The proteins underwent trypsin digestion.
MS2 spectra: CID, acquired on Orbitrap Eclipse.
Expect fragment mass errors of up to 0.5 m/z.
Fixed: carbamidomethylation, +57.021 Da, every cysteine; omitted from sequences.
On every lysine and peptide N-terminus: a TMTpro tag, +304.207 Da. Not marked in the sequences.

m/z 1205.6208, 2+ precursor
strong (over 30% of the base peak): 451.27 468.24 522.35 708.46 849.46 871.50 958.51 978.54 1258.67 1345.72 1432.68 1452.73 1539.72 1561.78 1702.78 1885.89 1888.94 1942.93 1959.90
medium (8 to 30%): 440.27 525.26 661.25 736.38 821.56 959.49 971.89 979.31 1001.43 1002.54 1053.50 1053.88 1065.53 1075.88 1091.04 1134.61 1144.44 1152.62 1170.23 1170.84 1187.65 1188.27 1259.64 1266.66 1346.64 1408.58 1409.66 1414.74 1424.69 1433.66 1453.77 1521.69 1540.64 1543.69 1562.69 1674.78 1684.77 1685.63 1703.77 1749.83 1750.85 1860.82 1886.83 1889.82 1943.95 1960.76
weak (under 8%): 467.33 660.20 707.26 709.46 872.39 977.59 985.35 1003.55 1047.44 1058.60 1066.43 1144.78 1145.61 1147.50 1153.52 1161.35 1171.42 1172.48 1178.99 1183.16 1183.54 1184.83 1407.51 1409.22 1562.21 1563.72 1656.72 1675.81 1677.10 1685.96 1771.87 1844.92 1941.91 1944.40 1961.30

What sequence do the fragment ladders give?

A neutral mass of 2409.227 Da follows from the precursor at m/z 1205.6208 with charge 2+.

y ladder, read from the C-terminal end, beginning with water plus a proton (19.018):
y1 451.27: +432.25 = K(+304.21)
y2 522.35: +71.08 = A
y3 708.46: +186.11 = W
y4 871.50: +163.04 = Y
y5 958.51: +87.01 = S
y6 1144.78: +186.27 = W
y? 1258.67: +113.89 = maybe N, or G + G
y? 1345.72: +87.05 = S
y? 1432.68: +86.96 = S
y? 1561.78: +129.10 = E
y? 1674.78: +113.00 = L/I
y? 1885.89: +211.11 = perhaps N + P (order unknown)
y? 1942.93: +57.04 = G
Last y ion to whole peptide (MH+): 467.30 = Y with the terminal +304.21

b ions read from the N-terminal end; the starting point is a proton (1.007):
b1 468.24: +467.23 = Y with the terminal +304.21
b2 525.26: +57.02 = G
b4 736.38: +211.12 = perhaps N + P (order unknown)
b5 849.46: +113.08 = L/I
b6 978.54: +129.08 = E
b7 1065.53: +86.99 = S
b8 1152.62: +87.09 = S
b? 1266.66: +114.04 = maybe N, or G + G
b? 1452.73: +186.07 = W
b? 1539.72: +86.99 = S
b? 1702.78: +163.06 = Y
b? 1888.94: +186.16 = W
b? 1959.90: +70.96 = A
From the last b ion up to MH+ less water: 432.32 = K(+304.21)

That gives YG(211.12 Da)LESS(114.04 Da)WSYWAK; these steps do not settle the rest. Leu and Ile weigh the same, so both are written L.

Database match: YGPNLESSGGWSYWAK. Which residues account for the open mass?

PN accounts for the 211.12 gap (calc. 211.096).
GG accounts for the 114.04 gap (calc. 114.043).
The whole peptide comes to 2409.225 Da, against 2409.227 measured.

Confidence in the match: firm
Labelled peaks: 1942.93 y(15), 978.54 b(6), 1432.68 y(10), 1959.90 b(15), 1452.73 b(11), 708.46 y(3), 958.51 y(5), 1888.94 b(14), 451.27 y(1), 1258.67 y(8), 1702.78 b(13), 522.35 y(2), 1539.72 b(12), 1561.78 y(11), 1345.72 y(9), 849.46 b(5), 468.24 b(1), 1885.89 y(14), 871.50 y(4), 1684.77 b(13)-H2O, 1152.62 b(8), 1433.66 y(10) 13C, 1065.53 b(7), 1674.78 y(12), 1943.95 y(15) 13C, 1889.82 b(14) 13C, 1266.66 b(10), 736.38 b(4), 1960.76 b(15) 13C, 1453.77 b(11) 13C, 525.26 b(2), 1424.69 a(11), 1703.77 b(13) 13C, 1886.83 y(14) 13C, 1259.64 y(8) 13C, 959.49 y(5) 13C, 1134.61 b(8)-H2O, 821.56 a(5), 1543.69 y(11)-H2O, 1521.69 b(12)-H2O, 1346.64 y(9) 13C, 440.27 a(1), 1540.64 b(12) 13C, 1414.74 y(10)-H2O, 1685.63 b(13)-H2O 13C, 971.89 y(15)++, 1047.44 b(7)-H2O, 709.46 y(3) 13C, 1153.52 b(8) 13C, 872.39 y(4) 13C, 1144.78 y(6), 1066.43 b(7) 13C, 1675.81 y(12) 13C, 1941.91 b(15)-H2O, 1771.87 y(13)-NH3, 1183.54 y(7)-H2O, 1656.72 y(12)-H2O